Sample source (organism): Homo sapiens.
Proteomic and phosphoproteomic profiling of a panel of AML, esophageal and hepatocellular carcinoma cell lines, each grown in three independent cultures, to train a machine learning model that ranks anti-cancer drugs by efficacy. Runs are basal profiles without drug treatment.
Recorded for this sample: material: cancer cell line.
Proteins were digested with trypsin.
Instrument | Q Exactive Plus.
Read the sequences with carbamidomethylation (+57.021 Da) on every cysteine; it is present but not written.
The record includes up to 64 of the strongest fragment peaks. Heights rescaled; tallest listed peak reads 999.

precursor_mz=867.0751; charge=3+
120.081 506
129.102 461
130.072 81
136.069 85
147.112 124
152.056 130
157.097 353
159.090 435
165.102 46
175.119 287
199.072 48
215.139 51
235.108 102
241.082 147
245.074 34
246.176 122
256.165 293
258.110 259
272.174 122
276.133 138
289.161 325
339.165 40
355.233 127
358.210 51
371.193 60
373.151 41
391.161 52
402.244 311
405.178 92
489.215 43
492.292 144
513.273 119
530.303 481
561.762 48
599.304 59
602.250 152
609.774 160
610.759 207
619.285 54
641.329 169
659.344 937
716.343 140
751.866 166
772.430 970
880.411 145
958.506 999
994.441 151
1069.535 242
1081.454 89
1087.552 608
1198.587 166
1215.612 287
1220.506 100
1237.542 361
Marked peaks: 175.119 (y1 +R) | 289.161 (y2 +N) | 402.244 (y3 +L) | 530.303 (y4 +Q) | 659.344 (y5 +E) | 772.430 (y6 +L) | 958.506 (y7 +W) | 1087.552 (y8 +E) | 1215.612 (y9 +Q) | 157.097 (b1 +[Carbamyl]-I) | 256.165 (b2 +V) | 355.233 (b3 +V) | 492.292 (b4 +H) | 880.411 (b7 +CNN) | 994.441 (b8 +N) | 561.762 (b9(2+) +Q) | 1237.542 (b10 +D) | 513.273 (y4-NH3) | 641.329 (y5-H2O) | 1069.535 (y8-H2O) | 1198.587 (y9-NH3) | 599.304 (y9-H2O(2+)) | 489.215 (b8-NH3(2+)) | 1220.506 (b10-NH3) | 610.759 (b10-NH3(2+)) | 129.102 (a1) | 258.110 (internal QE) | 276.133 (internal FQ) | 371.193 (internal LEQ) | 391.161 (internal QDF) | 405.178 (internal FQE) | 120.081 (Imm-F) | 159.090 (Imm-W)
Proposed peptides: {"[Carbamyl]-IVVHCNNNQDFQEWLEQLNR": 0.90}
Calculated monoisotopic mass: 2598.2034 Da
Precursor error: +0.0 ppm
Protein match: Rho guanine nucleotide exchange factor 6 (ARHGEF6, Q15052)
Taxon: Homo sapiens
Observed mass: 2598.203 Da